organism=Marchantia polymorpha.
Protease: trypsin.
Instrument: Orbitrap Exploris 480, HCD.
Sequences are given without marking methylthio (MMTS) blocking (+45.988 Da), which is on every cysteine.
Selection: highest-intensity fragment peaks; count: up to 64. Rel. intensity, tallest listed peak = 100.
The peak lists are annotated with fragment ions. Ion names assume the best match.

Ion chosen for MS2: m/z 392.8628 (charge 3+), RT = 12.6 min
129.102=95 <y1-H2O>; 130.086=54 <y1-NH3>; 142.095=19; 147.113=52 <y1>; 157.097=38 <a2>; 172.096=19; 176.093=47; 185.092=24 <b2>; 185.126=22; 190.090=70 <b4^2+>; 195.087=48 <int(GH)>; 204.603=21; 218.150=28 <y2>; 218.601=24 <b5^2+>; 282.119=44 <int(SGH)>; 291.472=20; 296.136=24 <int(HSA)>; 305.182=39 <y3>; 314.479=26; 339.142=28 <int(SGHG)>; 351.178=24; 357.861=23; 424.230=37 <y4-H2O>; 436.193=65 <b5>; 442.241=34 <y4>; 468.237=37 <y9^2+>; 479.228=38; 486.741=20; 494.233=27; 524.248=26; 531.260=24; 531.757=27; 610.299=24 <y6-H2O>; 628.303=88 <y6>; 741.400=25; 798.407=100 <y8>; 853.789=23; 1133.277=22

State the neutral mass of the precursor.
1175.567 Da; that is (m/z − 1.00728) times 3.

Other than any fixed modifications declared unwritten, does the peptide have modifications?
The answer is no.

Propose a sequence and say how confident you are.
1. PSGHGIGEHSAK | 99%

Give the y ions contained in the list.
y1, y2, y3, y4, y6, y8 and y9.

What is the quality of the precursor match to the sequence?
Taking 392.8634 as the calculated m/z, the error equals -1.5 ppm.

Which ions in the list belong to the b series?
b2, b4 and b5.

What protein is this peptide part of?
Zinc-ribbon domain-containing protein (Mp_1g20340, A0AAF6AS88), residues 1011 to 1022 (shared; other genes: 1).